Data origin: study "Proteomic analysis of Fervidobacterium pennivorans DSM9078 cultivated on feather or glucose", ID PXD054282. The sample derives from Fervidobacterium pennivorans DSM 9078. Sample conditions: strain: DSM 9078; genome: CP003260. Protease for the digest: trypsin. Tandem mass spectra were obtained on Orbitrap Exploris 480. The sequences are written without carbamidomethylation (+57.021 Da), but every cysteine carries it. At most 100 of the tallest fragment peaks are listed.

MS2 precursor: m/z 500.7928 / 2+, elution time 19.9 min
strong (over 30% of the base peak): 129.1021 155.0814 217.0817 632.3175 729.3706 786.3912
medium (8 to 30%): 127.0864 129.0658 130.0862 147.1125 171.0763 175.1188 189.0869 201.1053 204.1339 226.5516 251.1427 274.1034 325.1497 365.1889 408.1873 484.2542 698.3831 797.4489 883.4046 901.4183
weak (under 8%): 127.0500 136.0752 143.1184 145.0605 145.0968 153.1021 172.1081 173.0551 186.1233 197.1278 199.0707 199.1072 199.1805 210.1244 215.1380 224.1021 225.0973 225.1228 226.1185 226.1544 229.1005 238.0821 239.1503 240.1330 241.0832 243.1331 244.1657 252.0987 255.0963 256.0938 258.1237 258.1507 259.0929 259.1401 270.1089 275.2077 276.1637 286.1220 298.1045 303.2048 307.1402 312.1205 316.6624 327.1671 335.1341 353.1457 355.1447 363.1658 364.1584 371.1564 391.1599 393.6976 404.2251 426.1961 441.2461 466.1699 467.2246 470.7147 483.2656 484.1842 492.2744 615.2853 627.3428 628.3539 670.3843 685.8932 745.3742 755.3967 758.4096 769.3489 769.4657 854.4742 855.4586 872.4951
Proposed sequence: VREEIAVGK, probability 90%
Chemical formula: C43H77N13O14 | Monoisotopic mass: 999.5713 Da | Precursor mass error: -0.2 ppm | Matched intensity: 14% | Bond coverage: 5 of 8 | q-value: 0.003 | Protein match: Adenylosuccinate lyase (Ferpe_1988, H9UEU3) | Position in protein: 171-179 | Species: Fervidobacterium pennivorans | Order not fixed by the main ion series: V1-E4
Peak annotations: 147.1125 y_1, 204.1339 y_2, 303.2048 y_3, 244.1657 y_5²⁺, 627.3428 b_5, 698.3831 b_6, 797.4489 b_7, 854.4742 b_8, 129.1021 y_1-H2O, 130.0862 y_1-NH3, 186.1233 y_2-H2O, 239.1503 b_2-NH3, 670.3843 a_6, 492.2744 precursor-NH3²⁺